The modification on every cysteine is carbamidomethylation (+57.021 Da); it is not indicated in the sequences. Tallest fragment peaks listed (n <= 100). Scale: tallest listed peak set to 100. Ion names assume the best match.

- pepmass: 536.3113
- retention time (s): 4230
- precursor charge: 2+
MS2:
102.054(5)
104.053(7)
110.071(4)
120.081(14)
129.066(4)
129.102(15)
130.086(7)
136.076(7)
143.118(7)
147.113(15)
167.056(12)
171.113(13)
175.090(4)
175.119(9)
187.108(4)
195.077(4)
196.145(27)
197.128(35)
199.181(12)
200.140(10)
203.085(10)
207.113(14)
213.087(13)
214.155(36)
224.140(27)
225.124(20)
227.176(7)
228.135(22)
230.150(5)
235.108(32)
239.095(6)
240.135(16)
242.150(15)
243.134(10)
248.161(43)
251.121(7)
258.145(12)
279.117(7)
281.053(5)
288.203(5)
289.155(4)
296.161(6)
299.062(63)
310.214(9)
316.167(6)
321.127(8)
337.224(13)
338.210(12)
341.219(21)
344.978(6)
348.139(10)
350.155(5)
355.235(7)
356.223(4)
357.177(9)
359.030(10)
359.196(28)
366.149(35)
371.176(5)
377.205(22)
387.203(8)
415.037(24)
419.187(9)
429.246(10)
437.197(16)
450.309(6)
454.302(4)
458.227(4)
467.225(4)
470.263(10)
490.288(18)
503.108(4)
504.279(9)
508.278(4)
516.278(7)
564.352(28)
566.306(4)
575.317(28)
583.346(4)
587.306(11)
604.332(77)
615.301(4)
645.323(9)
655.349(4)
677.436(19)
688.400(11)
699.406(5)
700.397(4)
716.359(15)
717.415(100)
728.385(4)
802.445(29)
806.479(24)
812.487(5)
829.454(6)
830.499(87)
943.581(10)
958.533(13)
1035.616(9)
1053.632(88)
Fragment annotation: y1 +R 175.119, y2 +I 288.203, y4 +SE 504.279, y5 +A 575.317, y6 +I 688.400, y7 +N 802.445, y9 +GV 958.533, b2 +LG 171.113, a2 143.118, E immonium 102.054
Top candidate: LGVNIASEIR, fairly confident, 90%
Mods: none
Monoisotopic mass: 1070.6084 Da
Share of listed intensity explained: 8%
Backbone bonds with an ion: 8 of 9
Observed mass: 1070.608 Da
Probably mixed in: QLIINIETK, charge 2, m/z 536.32; its peaks: y1 147.113, b2 242.150, y2 248.161, b3 355.235, y3 377.205, y4 490.288, y5 604.332, y6 717.415, y7 830.499, y8 943.581

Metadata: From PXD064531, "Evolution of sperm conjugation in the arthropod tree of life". Sample conditions: organism: Cuerna striata; material: spermatostyles (pooled from several males); extract: SDS-PAGE gel slice, in-gel tryptic digest; fraction: gel slice 4. The sample was digested using trypsin. Acquisition instrument: Orbitrap Fusion Lumos.